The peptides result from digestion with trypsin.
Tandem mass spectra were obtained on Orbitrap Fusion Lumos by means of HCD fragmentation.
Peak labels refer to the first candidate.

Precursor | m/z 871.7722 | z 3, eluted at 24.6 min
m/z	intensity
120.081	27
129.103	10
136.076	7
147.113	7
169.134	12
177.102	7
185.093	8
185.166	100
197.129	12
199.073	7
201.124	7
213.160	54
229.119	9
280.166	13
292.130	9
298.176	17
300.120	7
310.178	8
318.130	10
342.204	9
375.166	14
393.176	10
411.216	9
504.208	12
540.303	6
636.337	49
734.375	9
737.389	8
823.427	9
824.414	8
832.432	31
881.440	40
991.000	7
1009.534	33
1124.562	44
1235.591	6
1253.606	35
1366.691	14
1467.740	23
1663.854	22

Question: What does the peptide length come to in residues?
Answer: Length: 24 residues.

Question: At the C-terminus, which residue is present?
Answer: It is lysine (K).

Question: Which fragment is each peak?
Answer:
y1+ +K	147.113
y2+ +Y	310.178
y5+ +PQT	636.337
y6+ +T	737.389
y7+ +S	824.414
y8+ +G	881.440
y9+ +K	1009.534
y10+ +N[Deamidated]	1124.562
y11+ +E	1253.606
y12+ +I	1366.691
y13+ +T	1467.740
y15+ +PV	1663.854
y15++	832.432
y18++ +TTD	991.000
b2+ +LV	213.160
b3+ +E	342.204
b7+	734.375
y1-H2O+	129.103
y11-H2O+	1235.591
y15-H2O++	823.427
a2+	185.166
internal-PV-CO	169.134
internal-PV	197.129
internal-VT	201.124
internal-VE	229.119
internal-PVT-H2O	280.166
internal-SGF	292.130
internal-PVT	298.176
internal-TTD-H2O	300.120
internal-TTD	318.130
internal-QTY-H2O	375.166
internal-QTY	393.176
internal-PVTIE	540.303
imm F	120.081
imm Y	136.076

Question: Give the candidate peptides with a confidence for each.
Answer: LVESGFTTDPVTIEN[Deamidated]KGSTPQTYK (99%)